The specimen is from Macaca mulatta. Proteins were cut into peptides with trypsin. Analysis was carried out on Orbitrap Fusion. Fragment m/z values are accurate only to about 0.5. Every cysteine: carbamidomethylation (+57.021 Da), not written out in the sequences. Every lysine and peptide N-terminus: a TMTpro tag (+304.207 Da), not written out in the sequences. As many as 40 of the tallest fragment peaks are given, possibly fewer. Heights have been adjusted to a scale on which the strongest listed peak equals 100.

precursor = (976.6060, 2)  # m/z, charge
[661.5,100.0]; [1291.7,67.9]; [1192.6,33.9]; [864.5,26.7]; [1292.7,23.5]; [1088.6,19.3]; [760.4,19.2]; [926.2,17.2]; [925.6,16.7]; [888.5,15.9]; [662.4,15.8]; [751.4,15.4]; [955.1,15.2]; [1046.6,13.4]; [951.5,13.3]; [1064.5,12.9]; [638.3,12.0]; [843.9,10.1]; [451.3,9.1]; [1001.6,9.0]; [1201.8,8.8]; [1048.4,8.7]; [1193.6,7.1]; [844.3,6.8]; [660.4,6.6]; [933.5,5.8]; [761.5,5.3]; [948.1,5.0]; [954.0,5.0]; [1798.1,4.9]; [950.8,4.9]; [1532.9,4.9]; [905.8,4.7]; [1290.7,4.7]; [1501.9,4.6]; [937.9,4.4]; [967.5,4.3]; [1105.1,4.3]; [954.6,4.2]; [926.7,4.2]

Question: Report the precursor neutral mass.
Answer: Mass (neutral) 1951.197 Da, computed as (m/z − 1.00728) × 2.

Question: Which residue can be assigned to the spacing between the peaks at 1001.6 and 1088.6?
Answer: Taking the difference yields 87.0, in agreement with serine (S), residue mass 87.0.

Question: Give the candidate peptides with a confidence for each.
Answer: DFALLSLQVPLK [99%]

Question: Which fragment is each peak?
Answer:
451.3 → y1
638.3 → b3
661.5 → y3
662.4 → y3 iso1
751.4 → b4
760.4 → y4
761.5 → y4 iso1
864.5 → b5
888.5 → y5
933.5 → b6-H2O
951.5 → b6
967.5 → precursor-H2O^2+
1001.6 → y6
1046.6 → b7-H2O
1064.5 → b7
1088.6 → y7
1192.6 → b8
1193.6 → b8 iso1
1201.8 → y8
1291.7 → b9
1292.7 → b9 iso1
1501.9 → b11
1532.9 → y11

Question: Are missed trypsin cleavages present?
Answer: No.

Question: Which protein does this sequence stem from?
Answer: Complement C4-B preproprotein (C4B, H9YW54), residues 81 to 92 (shared; other genes: 3).

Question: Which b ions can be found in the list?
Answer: b3, b4, b5, b6, b7, b8, b9 and b11.